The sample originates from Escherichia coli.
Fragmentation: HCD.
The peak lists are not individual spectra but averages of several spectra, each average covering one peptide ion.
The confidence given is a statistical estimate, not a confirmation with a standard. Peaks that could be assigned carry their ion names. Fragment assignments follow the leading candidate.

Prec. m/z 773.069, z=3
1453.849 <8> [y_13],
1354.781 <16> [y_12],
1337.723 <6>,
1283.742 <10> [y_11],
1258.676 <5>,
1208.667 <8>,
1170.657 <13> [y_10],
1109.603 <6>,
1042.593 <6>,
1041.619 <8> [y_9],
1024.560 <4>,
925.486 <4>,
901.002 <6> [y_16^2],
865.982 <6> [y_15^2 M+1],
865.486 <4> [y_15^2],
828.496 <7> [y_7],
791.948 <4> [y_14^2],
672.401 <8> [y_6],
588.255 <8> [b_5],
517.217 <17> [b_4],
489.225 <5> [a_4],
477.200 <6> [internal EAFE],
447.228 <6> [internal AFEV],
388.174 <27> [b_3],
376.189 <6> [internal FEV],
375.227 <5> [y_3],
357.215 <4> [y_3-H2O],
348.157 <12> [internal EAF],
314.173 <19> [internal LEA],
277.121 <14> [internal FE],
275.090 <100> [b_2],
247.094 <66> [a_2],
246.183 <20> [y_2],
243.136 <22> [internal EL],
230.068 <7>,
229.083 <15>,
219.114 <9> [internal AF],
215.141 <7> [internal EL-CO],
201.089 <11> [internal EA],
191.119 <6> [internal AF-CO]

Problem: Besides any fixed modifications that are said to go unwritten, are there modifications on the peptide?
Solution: Yes, record carboxymethylation on the N-terminus.

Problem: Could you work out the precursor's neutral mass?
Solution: 2316.185 Da, where the mass equals 3 times (m/z − 1.00728).

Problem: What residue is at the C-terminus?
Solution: That is lysine (K).

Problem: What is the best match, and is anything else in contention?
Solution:
1) [Carboxymethyl]-SELEAFEVALENVRPTVEVK, probability 99%

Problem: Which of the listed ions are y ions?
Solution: y2, y3, y6, y7, y9, y10, y11, y12, y13, y14, y15 and y16.

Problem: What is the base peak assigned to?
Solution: m/z: 275.090 | Ion: b_2 | Description: the first 2 residues (SE), charge 1+

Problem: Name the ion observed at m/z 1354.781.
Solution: The peak at m/z 1354.781 is y_12: the last 12 residues (ALENVRPTVEVK), charge 1+.

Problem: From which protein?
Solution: Small ribosomal subunit protein uS7 (rpsG, P02359), residues 57 to 76.